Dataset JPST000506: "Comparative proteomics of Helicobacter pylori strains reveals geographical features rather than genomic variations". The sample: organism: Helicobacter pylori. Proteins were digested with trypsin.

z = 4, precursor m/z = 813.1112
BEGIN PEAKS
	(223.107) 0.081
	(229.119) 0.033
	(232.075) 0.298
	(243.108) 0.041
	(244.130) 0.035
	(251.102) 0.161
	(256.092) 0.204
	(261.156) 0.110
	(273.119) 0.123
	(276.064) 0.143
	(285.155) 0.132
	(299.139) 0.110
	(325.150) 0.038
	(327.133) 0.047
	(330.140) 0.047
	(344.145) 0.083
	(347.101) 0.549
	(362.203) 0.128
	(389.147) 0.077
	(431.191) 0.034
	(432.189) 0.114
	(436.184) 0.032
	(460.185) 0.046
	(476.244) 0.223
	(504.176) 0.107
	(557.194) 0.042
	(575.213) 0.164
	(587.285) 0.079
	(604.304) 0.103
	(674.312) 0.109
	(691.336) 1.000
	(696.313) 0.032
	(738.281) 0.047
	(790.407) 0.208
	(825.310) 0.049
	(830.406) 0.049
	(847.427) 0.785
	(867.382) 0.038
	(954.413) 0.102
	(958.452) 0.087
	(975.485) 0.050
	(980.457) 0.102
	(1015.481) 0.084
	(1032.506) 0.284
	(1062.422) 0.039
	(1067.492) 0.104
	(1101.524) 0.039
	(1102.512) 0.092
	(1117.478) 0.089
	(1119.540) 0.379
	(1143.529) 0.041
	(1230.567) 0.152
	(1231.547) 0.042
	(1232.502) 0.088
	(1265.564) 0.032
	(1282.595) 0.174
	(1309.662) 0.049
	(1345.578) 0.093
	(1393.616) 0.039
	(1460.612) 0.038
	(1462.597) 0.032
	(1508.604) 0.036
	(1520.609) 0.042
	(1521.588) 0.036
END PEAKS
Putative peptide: AC(+57.02)DLDYSNGC(+57.02)HLLGNLYYSGQGVSQNTNK as its M+1 isotope - 90%
Modified residues: carbamidomethylation on C2 and carbamidomethylation on C10
Formula: C136H206N40O49S2
Calculated mass: 3247.4299 Da
Intensity explained: 81%
Measured neutral mass: 3248.416 Da (M+1 peak)
Order taken from the database: A1-C2, N8-Y17, N28-K29
Interpreted peaks: 261.156: y2, 362.203: y3, 476.244: y4, 604.304: y5, 691.336: y6, 790.407: y7, 847.427: y8, 975.485: y9, 1032.506: y10, 1119.540: y11, 1282.595: y12, 232.075: b2, 347.101: b3, 460.185: b4, 575.213: b5, 738.281: b6, 825.310: b7, 244.130: y2-NH3, 674.312: y6-NH3, 830.406: y8-NH3, 958.452: y9-NH3, 1015.481: y10-NH3, 1101.524: y11-H2O, 1102.512: y11-NH3, 1265.564: y12-NH3, 432.189: a4, 223.107: YS-CO internal, 229.119: DL internal, 243.108: QN internal, 251.102: YS internal, 273.119: SGQ internal, 276.064: C(+57.02)D internal, 285.155: LGN internal, 299.139: YY-CO internal, 327.133: YY internal, 330.140: SQN internal, 344.145: DLD internal, 389.147: C(+57.02)DL internal, 431.191: SQNT internal, 436.184: YSGQ internal, 504.176: C(+57.02)DLD internal